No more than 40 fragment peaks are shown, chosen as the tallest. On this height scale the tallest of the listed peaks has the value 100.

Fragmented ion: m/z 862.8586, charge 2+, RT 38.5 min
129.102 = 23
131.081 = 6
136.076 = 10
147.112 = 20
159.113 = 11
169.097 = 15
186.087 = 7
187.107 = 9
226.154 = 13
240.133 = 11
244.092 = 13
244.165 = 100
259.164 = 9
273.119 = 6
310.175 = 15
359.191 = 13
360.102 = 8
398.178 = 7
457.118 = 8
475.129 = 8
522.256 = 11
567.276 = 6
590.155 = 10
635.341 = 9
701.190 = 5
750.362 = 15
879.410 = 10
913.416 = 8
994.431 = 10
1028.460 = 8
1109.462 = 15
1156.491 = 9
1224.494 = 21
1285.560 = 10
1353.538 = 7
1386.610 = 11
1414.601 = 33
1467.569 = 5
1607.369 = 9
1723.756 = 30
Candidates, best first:
1. VSANEDDDEDIYDPK [99%]
Modifications: none; Calculated monoisotopic mass: 1723.7061 Da; Explained intensity: 67%; Bonds covered: 13 of 14; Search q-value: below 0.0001; Source protein: Sulfhydryl oxidase (A0A3Q0KJX9); Location: 8-22; Species: Schistosoma mansoni; Neutral mass: 1723.703 Da
Labelled peaks: y1 147.112; y2 244.165; y3 359.191; y4 522.256; y5 635.341; y6 750.362; y7 879.410; y8 994.431; y9 1109.462; y10 1224.494; y11 1353.538; y12 1467.569; b2 187.107; y1-18 129.102; y2-18 226.154; b2-18 169.097; b3-18 240.133; a2 159.113; internal AN 186.087; internal NE 244.092; internal SAN 273.119; internal EDD 360.102; internal EDDD 475.129; immonium Y 136.076

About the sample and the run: In terms of species, the sample is from Schistosoma mansoni. Sample details: material: esophageal fragment of adult worm; time: adult, 45 days after mouse infection. enzyme=trypsin. The spectra were recorded on Q Exactive HF.